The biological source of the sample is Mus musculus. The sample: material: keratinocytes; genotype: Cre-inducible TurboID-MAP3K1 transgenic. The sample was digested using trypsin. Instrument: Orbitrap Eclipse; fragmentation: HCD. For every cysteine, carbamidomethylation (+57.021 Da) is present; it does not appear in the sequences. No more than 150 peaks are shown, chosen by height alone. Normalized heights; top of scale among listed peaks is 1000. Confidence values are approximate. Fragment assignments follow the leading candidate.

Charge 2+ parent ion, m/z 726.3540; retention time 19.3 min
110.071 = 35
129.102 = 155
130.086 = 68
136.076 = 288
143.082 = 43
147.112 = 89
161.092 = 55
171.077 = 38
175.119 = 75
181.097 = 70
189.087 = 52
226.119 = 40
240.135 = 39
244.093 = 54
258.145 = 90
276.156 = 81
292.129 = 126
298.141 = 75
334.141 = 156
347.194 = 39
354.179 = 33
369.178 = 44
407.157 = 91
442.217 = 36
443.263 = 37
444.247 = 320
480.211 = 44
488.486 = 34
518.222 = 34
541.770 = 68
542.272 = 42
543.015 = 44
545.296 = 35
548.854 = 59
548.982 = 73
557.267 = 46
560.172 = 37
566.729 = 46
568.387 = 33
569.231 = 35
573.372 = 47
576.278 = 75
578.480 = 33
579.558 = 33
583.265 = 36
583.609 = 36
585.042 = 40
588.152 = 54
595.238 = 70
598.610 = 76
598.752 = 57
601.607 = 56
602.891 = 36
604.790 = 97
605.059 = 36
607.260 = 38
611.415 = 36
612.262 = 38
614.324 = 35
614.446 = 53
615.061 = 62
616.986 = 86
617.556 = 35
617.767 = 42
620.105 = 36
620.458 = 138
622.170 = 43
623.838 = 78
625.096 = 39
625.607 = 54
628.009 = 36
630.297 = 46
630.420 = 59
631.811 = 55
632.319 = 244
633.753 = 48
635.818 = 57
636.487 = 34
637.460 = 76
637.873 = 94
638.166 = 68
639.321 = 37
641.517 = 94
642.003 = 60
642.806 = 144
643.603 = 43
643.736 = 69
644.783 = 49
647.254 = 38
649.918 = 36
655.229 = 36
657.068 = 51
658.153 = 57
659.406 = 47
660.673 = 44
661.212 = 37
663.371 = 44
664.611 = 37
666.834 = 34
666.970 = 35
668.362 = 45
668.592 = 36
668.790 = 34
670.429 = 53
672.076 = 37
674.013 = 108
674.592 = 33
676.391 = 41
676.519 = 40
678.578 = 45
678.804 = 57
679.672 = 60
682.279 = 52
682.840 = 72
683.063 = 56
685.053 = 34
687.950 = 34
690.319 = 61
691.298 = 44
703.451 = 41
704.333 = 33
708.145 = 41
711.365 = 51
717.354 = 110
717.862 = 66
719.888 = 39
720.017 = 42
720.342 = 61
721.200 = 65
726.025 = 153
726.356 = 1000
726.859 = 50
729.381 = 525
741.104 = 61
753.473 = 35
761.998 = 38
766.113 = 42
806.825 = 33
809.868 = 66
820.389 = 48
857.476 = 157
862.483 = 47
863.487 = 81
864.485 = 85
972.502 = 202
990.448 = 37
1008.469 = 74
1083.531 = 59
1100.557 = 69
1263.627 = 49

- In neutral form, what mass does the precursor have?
  1450.693 Da. Working: subtract the proton mass 1.00728 from the m/z, then multiply by 2.

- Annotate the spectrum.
  147.112	y1+
276.156	y2+
347.194	y3+
444.247	y4+
545.296	y5+
632.319	y6+
729.381	y7+
857.476	y8+
972.502	y9+
1100.557	y10+
1263.627	y11+
682.840	y12++
189.087	b2+
480.211	b4+
595.238	b5+
820.389	b7+
1008.469	b9+
129.102	y1-H2O+
130.086	y1-NH3+
258.145	y2-H2O+
614.324	y6-H2O+
711.365	y7-H2O+
1083.531	y10-NH3+
171.077	b2-H2O+
334.141	b3-H2O+
990.448	b9-H2O+
644.783	b12-NH3++
161.092	a2+
717.354	precursor-H2O++
726.356	precursor++
244.093	internal-QD
292.129	internal-YQ
298.141	internal-PAE
407.157	internal-YQD
136.076	Y immonium
726.859	precursor++ iso1

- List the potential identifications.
    STYQDKPSTPAEK (0.99)

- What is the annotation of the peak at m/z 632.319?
  m/z 632.319 corresponds to y6+, i.e. the last 6 residues (STPAEK), charge 1+.

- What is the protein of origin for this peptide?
  Calpastatin (Cast, P51125), residues 459 to 471.

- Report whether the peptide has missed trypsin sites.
  Count: 0.